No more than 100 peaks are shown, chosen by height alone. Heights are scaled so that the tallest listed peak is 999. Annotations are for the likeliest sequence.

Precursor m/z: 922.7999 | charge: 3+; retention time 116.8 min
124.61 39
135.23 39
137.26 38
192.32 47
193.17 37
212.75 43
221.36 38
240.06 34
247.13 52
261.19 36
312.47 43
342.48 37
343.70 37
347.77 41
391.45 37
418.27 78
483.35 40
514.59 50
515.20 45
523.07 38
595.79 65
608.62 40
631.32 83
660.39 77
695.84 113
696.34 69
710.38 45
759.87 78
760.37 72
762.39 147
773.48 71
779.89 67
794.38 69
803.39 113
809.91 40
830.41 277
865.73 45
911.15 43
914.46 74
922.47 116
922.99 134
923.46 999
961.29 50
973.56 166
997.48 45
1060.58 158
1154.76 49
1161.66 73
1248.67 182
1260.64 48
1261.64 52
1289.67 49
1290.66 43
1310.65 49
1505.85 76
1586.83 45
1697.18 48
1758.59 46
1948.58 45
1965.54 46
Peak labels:
- y4, 418.27
- b10^2+, 595.79
- b11^2+, 631.32
- y6, 660.39
- b12^2+, 695.84
- b12^2+ isotope, 696.34
- b13^2+, 759.87
- b13^2+ isotope, 760.37
- b6, 762.39
- y7, 773.48
- y15-H2O^2+, 779.89
- b14-H2O^2+, 794.38
- b14^2+, 803.39
- y9, 973.56
- b18^2+, 997.48
- y10, 1060.58
- y11, 1161.66
- y12, 1248.67
- y24-H2O^2+, 1260.64
- b11, 1261.64
- b24^2+, 1310.65
Top hit: K(succ)PIHADPPSFAEQSTSAEILETGIK
Confidence: confident, 99%
Mods: succinylation on K1
Matched intensity: 38%
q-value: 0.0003
Protein match: ATP synthase subunit beta, mitochondrial (ATP2, P00830)
Residues: 148-172
Organism: Saccharomyces cerevisiae
Order not shown by the fragments: K1-D6, P7-F10, A17-E18, L20-E21, T22-I24

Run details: Biological source: Saccharomyces cerevisiae. Experimental condition: material: mitochondria (mitoplasts); genotype: wild type; extract: anti-succinyllysine enrichment. Proteins were digested with trypsin. Spectra were acquired by HCD fragmentation; the instrument was LTQ Orbitrap Elite.